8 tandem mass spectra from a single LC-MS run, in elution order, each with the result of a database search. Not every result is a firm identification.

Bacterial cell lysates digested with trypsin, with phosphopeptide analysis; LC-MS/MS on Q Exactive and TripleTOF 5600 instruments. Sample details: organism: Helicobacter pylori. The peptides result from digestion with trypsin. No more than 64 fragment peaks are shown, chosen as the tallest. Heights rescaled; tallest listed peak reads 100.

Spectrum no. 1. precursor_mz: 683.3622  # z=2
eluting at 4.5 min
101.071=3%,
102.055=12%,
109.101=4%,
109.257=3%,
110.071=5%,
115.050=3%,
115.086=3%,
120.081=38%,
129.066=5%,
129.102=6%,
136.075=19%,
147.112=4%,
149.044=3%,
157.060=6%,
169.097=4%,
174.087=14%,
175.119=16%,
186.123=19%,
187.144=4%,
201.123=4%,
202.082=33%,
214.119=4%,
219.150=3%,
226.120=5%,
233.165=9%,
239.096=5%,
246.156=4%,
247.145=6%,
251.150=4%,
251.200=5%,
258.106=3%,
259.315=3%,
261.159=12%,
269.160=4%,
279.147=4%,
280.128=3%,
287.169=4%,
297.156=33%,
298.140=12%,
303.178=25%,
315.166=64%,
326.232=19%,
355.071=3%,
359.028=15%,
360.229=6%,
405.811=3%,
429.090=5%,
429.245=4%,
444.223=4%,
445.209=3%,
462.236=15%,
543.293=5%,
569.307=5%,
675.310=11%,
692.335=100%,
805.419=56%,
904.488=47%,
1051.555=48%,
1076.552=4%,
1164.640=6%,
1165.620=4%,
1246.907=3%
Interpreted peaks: 175.119 -> y1, 303.178 -> y2, 692.335 -> y5, 805.419 -> y6, 904.488 -> y7, 1051.555 -> y8, 1164.640 -> y9, 202.082 -> b2, 315.166 -> b3, 462.236 -> b4, 675.310 -> y5-NH3, 297.156 -> b3-H2O, 298.140 -> b3-NH3, 444.223 -> b4-H2O, 445.209 -> b4-NH3, 543.293 -> b5-H2O, 174.087 -> a2, 287.169 -> a3, 201.123 -> int SL, 219.150 -> int FV-CO, 233.165 -> int LF-CO, 247.145 -> int FV, 258.106 -> int EQ, 261.159 -> int LF, 360.229 -> int LFV, 101.071 -> imm. Q, 102.055 -> imm. E, 120.081 -> imm. F, 136.075 -> imm. Y
Candidates:
#1 NSLFVLPYEQR - 0.99
Modified residues: none
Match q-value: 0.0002
Stretches of unproven order: N1-S2, P7-E9

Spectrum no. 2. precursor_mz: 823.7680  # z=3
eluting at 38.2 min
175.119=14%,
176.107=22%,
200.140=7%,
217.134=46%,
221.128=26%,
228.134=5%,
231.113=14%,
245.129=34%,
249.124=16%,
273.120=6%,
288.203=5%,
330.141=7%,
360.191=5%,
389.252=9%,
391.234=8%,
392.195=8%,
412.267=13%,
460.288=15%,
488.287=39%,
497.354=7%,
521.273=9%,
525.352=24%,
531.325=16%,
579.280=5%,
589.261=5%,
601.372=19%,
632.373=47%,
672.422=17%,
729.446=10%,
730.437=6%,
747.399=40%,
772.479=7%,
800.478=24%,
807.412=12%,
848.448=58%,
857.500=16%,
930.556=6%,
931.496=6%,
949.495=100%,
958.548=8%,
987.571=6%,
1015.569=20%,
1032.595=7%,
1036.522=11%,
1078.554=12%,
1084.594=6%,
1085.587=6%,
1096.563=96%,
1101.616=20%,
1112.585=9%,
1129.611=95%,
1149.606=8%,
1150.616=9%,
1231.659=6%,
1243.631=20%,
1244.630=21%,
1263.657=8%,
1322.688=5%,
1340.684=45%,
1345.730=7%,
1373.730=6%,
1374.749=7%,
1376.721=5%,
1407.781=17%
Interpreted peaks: 175.119 -> y1, 288.203 -> y2, 389.252 -> y3, 460.288 -> y4, 531.325 -> y5, 632.373 -> y6, 747.399 -> y7, 848.448 -> y8, 949.495 -> y9, 1096.563 -> y10, 1243.631 -> y11, 1340.684 -> y12, 412.267 -> b4, 525.352 -> b5, 672.422 -> b6, 729.446 -> b7, 800.478 -> b8, 857.500 -> b9, 958.548 -> b10, 1015.569 -> b11, 1129.611 -> b12, 1373.730 -> b14, 1078.554 -> y10-H2O, 1112.585 -> b12-NH3, 497.354 -> a5, 772.479 -> a8, 930.556 -> a10, 987.571 -> a11, 1101.616 -> a12, 1345.730 -> a14, 217.134 -> int PF-CO, 221.128 -> int FT-CO, 231.113 -> int FT-H2O, 245.129 -> int PF, 249.124 -> int FT, 273.120 -> int TGN, 330.141 -> int GTGN, 392.195 -> int PFF, 730.437 -> b7 iso1, 1244.630 -> y11 iso1, 1374.749 -> b14 iso1
Candidates:
#1 GRVVIFGAGTGNPFFTTDTAATLR - 0.99
Modified residues: none
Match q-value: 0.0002
Protein match: Uridylate kinase (pyrH, P56106)
Residues: 128-151
Stretches of unproven order: G1-V4

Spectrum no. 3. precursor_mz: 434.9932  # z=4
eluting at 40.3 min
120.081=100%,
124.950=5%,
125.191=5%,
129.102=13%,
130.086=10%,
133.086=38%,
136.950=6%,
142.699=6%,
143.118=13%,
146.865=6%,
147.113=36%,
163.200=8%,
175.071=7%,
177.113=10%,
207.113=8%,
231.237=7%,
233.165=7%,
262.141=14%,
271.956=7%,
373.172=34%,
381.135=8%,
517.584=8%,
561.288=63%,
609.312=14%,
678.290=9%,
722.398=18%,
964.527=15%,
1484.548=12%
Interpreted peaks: 147.113 -> y1, 262.141 -> y2, 561.288 -> y5, 609.312 -> b5, 722.398 -> b6, 964.527 -> b8, 129.102 -> y1-H2O, 130.086 -> y1-NH3, 373.172 -> y3-H2O
Candidates:
#1 SRVHELLELVGLEDK - 0.90
Modified residues: none
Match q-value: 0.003
Protein match: Methionine import ATP-binding protein MetN (metN, O26096)
Residues: 117-131
Stretches of unproven order: S1-E5, L7-E8, L9-V10, G11-E13

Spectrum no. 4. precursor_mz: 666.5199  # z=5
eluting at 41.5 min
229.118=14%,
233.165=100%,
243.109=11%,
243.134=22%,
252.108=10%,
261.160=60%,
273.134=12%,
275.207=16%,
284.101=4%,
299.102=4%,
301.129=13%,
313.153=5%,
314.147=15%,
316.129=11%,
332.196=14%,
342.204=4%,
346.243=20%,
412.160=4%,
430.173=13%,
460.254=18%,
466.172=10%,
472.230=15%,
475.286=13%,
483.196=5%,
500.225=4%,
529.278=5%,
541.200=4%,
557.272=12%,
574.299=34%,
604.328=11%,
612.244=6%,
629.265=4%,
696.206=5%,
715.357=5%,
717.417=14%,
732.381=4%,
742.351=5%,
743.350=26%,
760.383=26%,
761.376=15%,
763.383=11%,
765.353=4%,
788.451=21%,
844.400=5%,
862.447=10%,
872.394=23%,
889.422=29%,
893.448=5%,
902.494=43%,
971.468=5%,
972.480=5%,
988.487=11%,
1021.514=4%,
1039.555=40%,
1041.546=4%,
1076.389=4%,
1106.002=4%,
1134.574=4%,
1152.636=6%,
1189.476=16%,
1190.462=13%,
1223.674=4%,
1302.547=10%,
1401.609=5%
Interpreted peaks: 275.207 -> y2, 346.243 -> y3, 475.286 -> y4, 604.328 -> y5, 717.417 -> y6, 788.451 -> y7, 902.494 -> y8, 1039.555 -> y9, 1152.636 -> y10, 1223.674 -> y11, 743.350 -> y19 3+, 261.160 -> b2, 332.196 -> b3, 460.254 -> b4, 574.299 -> b5, 760.383 -> b6, 889.422 -> b7, 988.487 -> b8, 1106.002 -> y19-NH3 2+, 557.272 -> b5-NH3, 872.394 -> b7-NH3, 971.468 -> b8-NH3, 233.165 -> a2, 732.381 -> a6, 229.118 -> int EV, 243.109 -> int QN, 243.134 -> int LE, 252.108 -> int HN, 273.134 -> int NW-CO, 301.129 -> int NW, 314.147 -> int AQN, 316.129 -> int WE, 342.204 -> int EVL, 412.160 -> int NWE-H2O, 430.173 -> int NWE, 500.225 -> int AQNW, 761.376 -> b6 iso1, 972.480 -> b8-NH3 iso1
Candidates:
#1 FLAQNWEVLEC[+57.0215]DGHDYQAIHNALEEAKK - 0.99
Modified residues: carbamidomethylation on C11
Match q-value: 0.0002
Stretches of unproven order: F1-L2, E10-Q17

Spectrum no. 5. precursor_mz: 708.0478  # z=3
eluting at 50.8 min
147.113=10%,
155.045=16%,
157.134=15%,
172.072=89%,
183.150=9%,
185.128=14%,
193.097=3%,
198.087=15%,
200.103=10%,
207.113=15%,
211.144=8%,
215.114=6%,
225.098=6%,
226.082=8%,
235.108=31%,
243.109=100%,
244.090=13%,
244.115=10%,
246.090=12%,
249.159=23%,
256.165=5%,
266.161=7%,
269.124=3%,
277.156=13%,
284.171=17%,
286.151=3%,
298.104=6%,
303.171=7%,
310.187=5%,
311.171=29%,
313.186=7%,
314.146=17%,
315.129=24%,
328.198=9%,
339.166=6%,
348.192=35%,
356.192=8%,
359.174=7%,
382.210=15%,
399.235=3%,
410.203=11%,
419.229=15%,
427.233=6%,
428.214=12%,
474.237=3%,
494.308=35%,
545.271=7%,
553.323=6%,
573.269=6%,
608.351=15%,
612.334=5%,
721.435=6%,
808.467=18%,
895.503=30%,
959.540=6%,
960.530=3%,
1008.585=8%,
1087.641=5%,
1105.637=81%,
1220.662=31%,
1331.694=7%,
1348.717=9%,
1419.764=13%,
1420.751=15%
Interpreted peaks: 147.113 -> y1, 284.171 -> y2, 494.308 -> y4, 608.351 -> y5, 721.435 -> y6, 808.467 -> y7, 895.503 -> y8, 1008.585 -> y9, 1105.637 -> y10, 553.323 -> y10 2+, 1220.662 -> y11, 1348.717 -> y12, 1419.764 -> y13, 172.072 -> b2, 243.109 -> b3, 356.192 -> b4, 427.233 -> b5, 266.161 -> y2-H2O, 1331.694 -> y12-NH3, 155.045 -> b2-NH3, 225.098 -> b3-H2O, 226.082 -> b3-NH3, 339.166 -> b4-NH3, 410.203 -> b5-NH3, 573.269 -> b6-NH3, 215.114 -> a3, 328.198 -> a4, 399.235 -> a5, 157.134 -> int AI-CO, 183.150 -> int PL-CO, 185.128 -> int AI, 200.103 -> int AQ, 207.113 -> int AY-CO, 211.144 -> int PL, 235.108 -> int AY, 244.090 -> int QD, 249.159 -> int YI-CO, 256.165 -> int AIA, 277.156 -> int YI, 313.186 -> int IAQ, 315.129 -> int AQD, 348.192 -> int IAY, 419.229 -> int AIAY, 428.214 -> int IAQD, 612.334 -> int PLSSLN, 244.115 -> b3 iso1, 1420.751 -> y13 iso1
Candidates:
#1 GNAIAYIAQDPLSSLNPLHK - 0.99
Modified residues: none
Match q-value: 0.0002
Stretches of unproven order: G1-N2, Y6-I7, P17-L18

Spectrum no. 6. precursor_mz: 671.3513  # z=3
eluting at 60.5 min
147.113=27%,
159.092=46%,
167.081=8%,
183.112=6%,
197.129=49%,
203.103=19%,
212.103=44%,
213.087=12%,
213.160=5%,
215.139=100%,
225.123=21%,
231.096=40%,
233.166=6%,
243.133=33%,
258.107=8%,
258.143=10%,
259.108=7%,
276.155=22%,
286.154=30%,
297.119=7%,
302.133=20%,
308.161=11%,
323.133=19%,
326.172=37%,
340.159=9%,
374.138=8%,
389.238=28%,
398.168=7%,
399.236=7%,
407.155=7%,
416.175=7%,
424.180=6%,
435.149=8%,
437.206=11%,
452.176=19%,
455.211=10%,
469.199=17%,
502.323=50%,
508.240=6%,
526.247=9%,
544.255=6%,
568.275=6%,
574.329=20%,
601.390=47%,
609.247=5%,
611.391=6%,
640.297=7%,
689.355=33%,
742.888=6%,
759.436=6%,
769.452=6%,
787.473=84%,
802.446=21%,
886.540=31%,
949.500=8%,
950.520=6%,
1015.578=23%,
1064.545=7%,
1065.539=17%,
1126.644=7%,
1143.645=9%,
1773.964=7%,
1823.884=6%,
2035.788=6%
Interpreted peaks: 147.113 -> y1, 276.155 -> y2, 389.238 -> y3, 502.323 -> y4, 601.390 -> y5, 787.473 -> y6, 886.540 -> y7, 1015.578 -> y8, 1143.645 -> y9, 243.133 -> b2, 544.255 -> b5, 258.143 -> y2-H2O, 769.452 -> y6-H2O, 225.123 -> b2-H2O, 326.172 -> b3-H2O, 455.211 -> b4-H2O, 526.247 -> b5-H2O, 640.297 -> b6-H2O, 215.139 -> a2, 203.103 -> int TE-CO, 212.103 -> int NP, 213.087 -> int TE-H2O, 213.160 -> int VL, 231.096 -> int TE, 258.107 -> int QE, 286.154 -> int VW, 302.133 -> int TEA, 340.159 -> int PNQ, 399.236 -> int WVL, 416.175 -> int TEAN, 469.199 -> int PNQE, 568.275 -> int PNQEV, 159.092 -> imm. W
Candidates:
#1 EITEANPNQEVWVLLEK - 0.99
Modified residues: none
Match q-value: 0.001
Protein match: Alanine--tRNA ligase (alaS, Q9ZJY5)
Residues: 470-486
Stretches of unproven order: E1-I2, T3-A5, N6-N8
Likely also present: EFDFLDSLQAR (2+), giving 574.329 -> y5, 689.355 -> y6, 802.446 -> y7, 949.500 -> y8, 1064.545 -> y9

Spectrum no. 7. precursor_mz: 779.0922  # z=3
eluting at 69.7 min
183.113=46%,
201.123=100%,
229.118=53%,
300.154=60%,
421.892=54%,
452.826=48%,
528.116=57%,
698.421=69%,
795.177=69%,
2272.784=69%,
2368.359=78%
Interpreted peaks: 698.421 -> y6, 229.118 -> b2, 300.154 -> b3, 201.123 -> a2
Candidates:
#1 EVALIENIQREDLNPLELAR - 0.60

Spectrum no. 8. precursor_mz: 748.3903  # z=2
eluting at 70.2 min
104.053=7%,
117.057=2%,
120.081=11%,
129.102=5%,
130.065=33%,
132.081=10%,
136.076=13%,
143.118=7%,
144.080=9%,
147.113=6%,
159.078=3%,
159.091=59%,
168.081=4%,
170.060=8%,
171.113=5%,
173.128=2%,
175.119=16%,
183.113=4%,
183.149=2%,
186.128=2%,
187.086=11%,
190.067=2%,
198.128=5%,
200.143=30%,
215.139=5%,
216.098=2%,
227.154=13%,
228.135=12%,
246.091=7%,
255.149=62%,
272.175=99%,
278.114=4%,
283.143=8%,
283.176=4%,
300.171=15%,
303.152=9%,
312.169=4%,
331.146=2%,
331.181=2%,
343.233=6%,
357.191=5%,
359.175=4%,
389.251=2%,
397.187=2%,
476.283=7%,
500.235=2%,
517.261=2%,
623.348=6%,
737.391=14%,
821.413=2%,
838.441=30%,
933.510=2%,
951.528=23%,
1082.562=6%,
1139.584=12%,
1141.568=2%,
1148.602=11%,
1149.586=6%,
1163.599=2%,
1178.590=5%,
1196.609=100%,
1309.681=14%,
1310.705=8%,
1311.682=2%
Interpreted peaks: 175.119 -> y1, 389.251 -> y3, 476.283 -> y4, 623.348 -> y5, 737.391 -> y6, 838.441 -> y7, 951.528 -> y8, 1082.562 -> y9, 1139.584 -> y10, 1196.609 -> y11, 1309.681 -> y12, 300.171 -> b2, 357.191 -> b3, 821.413 -> y7-NH3, 933.510 -> y8-H2O, 1178.590 -> y11-H2O, 272.175 -> a2, 143.118 -> int LG-CO, 171.113 -> int LG, 215.139 -> int LT, 216.098 -> int TN, 228.135 -> int LGG, 246.091 -> int GGM, 359.175 -> int LGGM, 104.053 -> imm. M, 120.081 -> imm. F, 159.091 -> imm. W, 1310.705 -> y12 iso1
Candidates:
#1 WLGGMLTNFSTIR - 0.99
Modified residues: none
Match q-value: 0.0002
Protein match: Small ribosomal subunit protein uS2 (rpsB, P56009)
Residues: 94-106
Stretches of unproven order: T11-I12